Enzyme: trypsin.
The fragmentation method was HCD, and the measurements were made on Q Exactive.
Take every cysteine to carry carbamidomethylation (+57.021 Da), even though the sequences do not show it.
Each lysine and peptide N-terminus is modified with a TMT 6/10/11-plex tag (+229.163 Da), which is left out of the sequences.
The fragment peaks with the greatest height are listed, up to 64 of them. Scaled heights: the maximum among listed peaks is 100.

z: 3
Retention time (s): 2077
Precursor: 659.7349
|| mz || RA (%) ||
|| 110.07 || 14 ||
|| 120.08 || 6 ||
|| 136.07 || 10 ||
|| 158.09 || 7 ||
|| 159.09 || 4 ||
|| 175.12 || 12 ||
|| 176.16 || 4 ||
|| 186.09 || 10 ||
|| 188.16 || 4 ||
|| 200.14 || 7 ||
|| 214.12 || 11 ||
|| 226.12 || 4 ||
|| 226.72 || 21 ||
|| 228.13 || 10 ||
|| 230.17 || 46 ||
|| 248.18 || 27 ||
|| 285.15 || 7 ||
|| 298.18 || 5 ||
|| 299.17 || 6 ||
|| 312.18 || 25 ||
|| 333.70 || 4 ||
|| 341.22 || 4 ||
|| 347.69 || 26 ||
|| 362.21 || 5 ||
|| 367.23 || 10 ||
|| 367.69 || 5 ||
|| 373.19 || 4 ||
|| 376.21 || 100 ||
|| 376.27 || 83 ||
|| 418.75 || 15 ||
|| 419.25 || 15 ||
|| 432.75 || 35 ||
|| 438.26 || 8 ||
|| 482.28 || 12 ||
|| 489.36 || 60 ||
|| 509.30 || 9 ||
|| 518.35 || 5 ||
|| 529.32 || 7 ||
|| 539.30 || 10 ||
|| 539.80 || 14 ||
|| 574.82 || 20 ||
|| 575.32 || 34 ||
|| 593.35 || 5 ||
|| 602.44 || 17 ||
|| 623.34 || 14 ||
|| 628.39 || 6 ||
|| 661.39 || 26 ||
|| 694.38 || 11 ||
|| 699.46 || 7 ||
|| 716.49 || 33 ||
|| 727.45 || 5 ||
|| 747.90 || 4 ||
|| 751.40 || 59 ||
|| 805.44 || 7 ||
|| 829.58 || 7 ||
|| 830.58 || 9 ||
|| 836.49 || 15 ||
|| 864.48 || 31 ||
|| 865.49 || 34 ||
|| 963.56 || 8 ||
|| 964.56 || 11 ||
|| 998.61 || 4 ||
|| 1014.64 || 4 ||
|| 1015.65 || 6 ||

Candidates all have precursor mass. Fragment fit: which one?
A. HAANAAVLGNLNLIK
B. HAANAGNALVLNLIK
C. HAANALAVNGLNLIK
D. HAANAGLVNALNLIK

Choice D, HAANAGLVNALNLIK. In terms of matched b and y ions, the counts are 15 for A, 15 for B, 13 for C and 20 for D.

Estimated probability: 0.99
Labelled peaks: {"376.27": "y1", "489.36": "y2", "602.44": "y3", "716.49": "y4", "1014.64": "y7", "367.23": "b1", "438.26": "b2", "509.30": "b3", "623.34": "b4", "312.18": "b4 2+", "694.38": "b5", "347.69": "b5 2+", "751.40": "b6", "376.21": "b6 2+", "864.48": "b7", "432.75": "b7 2+", "963.56": "b8", "482.28": "b8 2+", "539.30": "b9 2+", "574.82": "b10 2+", "699.46": "y4-NH3", "367.69": "b6-NH3 2+", "836.49": "a7", "158.09": "internal-AN-CO", "186.09": "internal-AN", "200.14": "internal-LN-CO", "214.12": "internal-VN", "228.13": "internal-LN", "285.15": "internal-VNA", "299.17": "internal-NAL", "341.22": "internal-LNL", "110.07": "imm. H", "230.17": "cleaved tag", "865.49": "b7 isotope"}